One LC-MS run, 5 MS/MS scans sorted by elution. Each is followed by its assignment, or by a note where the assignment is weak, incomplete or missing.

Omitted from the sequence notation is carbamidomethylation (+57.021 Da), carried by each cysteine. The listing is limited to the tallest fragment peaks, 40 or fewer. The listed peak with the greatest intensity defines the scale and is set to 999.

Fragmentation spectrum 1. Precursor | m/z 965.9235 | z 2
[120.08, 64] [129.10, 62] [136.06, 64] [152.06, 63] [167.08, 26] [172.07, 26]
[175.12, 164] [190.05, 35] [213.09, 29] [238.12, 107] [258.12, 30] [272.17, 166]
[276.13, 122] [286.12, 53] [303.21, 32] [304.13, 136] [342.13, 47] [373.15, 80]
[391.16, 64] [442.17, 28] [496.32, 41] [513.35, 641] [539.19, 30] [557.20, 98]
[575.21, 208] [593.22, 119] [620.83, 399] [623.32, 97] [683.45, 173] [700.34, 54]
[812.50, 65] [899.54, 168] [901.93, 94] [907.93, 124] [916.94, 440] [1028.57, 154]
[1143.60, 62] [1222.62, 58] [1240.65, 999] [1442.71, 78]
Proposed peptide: SSFS(ph)SDPDESEGIPLKR
Estimated probability: 45%
Other candidates: S(ph)SFSSDPDESEGIPLKR [25%]; SS(ph)FSSDPDESEGIPLKR [25%]
Too few site-determining ions to place the modification firmly.
Protein match: Isoform Short of Proliferation marker protein Ki-67 (MKI67, P46013-2)
Protein's organism: Homo sapiens
Fragment ions (first sequence): y11 (1240.65), y4 (513.35), prec-H3PO4 2+ (916.94), y11 2+ (620.83), y6 (683.45), y1 (175.12), y9 (1028.57), b3-H2O (304.13), b6-H3PO4 (593.22), y13 (1442.71), y7 (812.50), immonium F (120.08), b4-H3PO4 (391.16), y10 (1143.60), int. PDE (342.13), y4-NH3 (496.32), y2 (303.21), int. DP (213.09)

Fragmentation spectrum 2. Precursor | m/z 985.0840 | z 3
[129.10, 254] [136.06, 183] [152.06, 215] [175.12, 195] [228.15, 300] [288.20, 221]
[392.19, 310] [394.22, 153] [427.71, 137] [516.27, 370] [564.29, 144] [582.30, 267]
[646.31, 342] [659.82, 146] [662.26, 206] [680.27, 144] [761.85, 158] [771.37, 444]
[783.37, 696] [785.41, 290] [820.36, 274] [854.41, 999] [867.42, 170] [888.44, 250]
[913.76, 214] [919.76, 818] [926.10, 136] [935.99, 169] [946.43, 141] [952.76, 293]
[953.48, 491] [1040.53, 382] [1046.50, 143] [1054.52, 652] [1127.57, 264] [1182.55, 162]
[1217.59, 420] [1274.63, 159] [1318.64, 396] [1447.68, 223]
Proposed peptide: RAPS(ph)TSPS(ph)FEGTQETYTVAHEENVR
Estimated probability: 45%
Other candidates: RAPSTS(ph)PS(ph)FEGTQETYTVAHEENVR [35%]; RAPS(ph)TS(ph)PSFEGTQETYTVAHEENVR [5%]
Too few site-determining ions to place the modification firmly.
Protein match: MAPK regulated corepressor interacting protein 2 (MCRIP2, Q9BUT9)
Protein's organism: Homo sapiens
Fragment ions (first sequence): y7 (854.41), y6 (783.37), y9 (1054.52), y8 (953.48), y10 (1217.59), y11 (1318.64), y5 (646.31), y6 2+ (392.19), b2 (228.15), b6-H3PO4 (582.30), y12 (1447.68), b6-H2O (662.26), y1 (175.12), b4-H3PO4 (394.22), y11 2+ (659.82), b6 (680.27), y7 2+ (427.71)

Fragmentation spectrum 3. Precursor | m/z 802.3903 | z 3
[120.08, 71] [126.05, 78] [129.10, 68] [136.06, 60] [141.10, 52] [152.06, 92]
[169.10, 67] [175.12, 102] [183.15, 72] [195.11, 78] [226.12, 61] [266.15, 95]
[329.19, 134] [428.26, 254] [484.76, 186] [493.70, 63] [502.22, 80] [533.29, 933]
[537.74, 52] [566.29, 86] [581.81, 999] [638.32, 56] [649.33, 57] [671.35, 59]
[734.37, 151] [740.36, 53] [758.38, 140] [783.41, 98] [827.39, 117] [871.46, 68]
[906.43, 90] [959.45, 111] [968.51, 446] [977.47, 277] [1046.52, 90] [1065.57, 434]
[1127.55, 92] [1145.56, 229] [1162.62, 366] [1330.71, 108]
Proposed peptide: GDGVT(ph)PPAGTAAPAPPPLSQDVPGR
Estimated probability: 85%
Other candidates: GDGVTPPAGT(ph)AAPAPPPLSQDVPGR [5%]
Too few site-determining ions to place the modification firmly.
Formula: C101H162N29O37P
Protein match: Histone-lysine N-methyltransferase EHMT2 (EHMT2, Q96KQ7)
Protein's organism: Homo sapiens
Fragment ions (first sequence): y11 2+ (581.81), y10 2+ (533.29), y9 (968.51), y10 (1065.57), y11 (1162.62), b12-H3PO4 (977.47), y4 (428.26), b14-H3PO4 (1145.56), y9 2+ (484.76), y7 (758.38), y3 (329.19), y13 (1330.71), y1 (175.12), int. PPA (266.15), b11-H3PO4 (906.43), int. PP (195.11), y8 (871.46), int. PA (169.10), int. PAG (226.12), y6 (671.35), int. PPLSQD (638.32), int. PA-CO (141.10)

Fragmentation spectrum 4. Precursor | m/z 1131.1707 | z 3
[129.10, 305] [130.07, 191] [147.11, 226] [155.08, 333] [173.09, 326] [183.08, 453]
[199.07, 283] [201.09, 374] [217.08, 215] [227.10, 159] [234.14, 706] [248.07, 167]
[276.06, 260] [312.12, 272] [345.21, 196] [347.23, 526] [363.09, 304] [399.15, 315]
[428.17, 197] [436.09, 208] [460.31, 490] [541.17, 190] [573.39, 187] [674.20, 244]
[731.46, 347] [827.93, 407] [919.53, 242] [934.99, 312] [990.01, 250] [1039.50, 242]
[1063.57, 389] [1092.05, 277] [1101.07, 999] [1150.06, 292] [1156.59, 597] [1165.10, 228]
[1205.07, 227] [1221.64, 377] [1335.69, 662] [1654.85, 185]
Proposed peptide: EAESCDCLQGFQLTHS(ph)LGGGTGSGMGTLLISK
Estimated probability: 55%
Other candidates: EAESCDCLQGFQLTHS(ph)LGGGTGSGMGTLLLSK [30%]
The I/L forms fit the peaks equally well.
Fragment ions (first sequence): y23-H3PO4 2+ (1101.07), y2 (234.14), y15 (1335.69), y3 (347.23), y4 (460.31), b2-H2O (183.08), y18-H3PO4 2+ (827.93), y11 (1063.57), y13 (1221.64), b2 (201.09), y7 (731.46), a2 (173.09), b4-H2O (399.15), y20-H3PO4 2+ (934.99), y1-H2O (129.10), int. SCD (363.09), y23 2+ (1150.06), b3-H2O (312.12), int. CD (276.06), b6-H2O (674.20), y9 (919.53), y21-NH3 2+ (1039.50), y24-H3PO4 2+ (1165.10), y24-H2O 2+ (1205.07), y1 (147.11), int. ES (217.08), int. CDC (436.09), y5 (573.39), y18-H3PO4 (1654.85), int. SC (248.07)

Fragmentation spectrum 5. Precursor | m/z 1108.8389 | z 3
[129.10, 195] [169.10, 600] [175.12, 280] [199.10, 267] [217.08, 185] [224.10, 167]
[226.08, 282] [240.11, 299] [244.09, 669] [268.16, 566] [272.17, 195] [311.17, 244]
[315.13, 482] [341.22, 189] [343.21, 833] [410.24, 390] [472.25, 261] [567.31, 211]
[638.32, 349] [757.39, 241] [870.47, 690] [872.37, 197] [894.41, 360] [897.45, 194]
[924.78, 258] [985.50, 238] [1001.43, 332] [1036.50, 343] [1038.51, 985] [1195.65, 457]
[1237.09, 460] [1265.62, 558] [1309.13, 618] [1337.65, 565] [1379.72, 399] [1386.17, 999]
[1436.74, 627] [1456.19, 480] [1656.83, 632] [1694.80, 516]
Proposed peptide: NEAAS(ph)PGSGGGGGGLGPGAHGYGPSPIDLWLDAPR
Estimated probability: 80%
Other candidates: NEAASPGS(ph)GGGGGGLGPGAHGYGPSPIDLWLDAPR [10%]
Too few site-determining ions to place the modification firmly.
Protein match: Homeobox protein Hox-A10 (HOXA10, P31260)
Protein's organism: Homo sapiens
Fragment ions (first sequence): y20 2+ (1038.51), y3 (343.21), y7 (870.47), b2 (244.09), y15 (1656.83), y13 (1436.74), int. LGP (268.16), b3 (315.13), y12 (1379.72), b2-H2O (226.08), y1 (175.12), y6 (757.39), y8 (985.50), y2 (272.17), y16 2+ (897.45)

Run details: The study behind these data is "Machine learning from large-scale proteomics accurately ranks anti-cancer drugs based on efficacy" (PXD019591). The analysed material came from Homo sapiens. Conditions of this sample: material: cancer cell line. Proteolytic enzyme: trypsin. Analysis was carried out on Q Exactive Plus.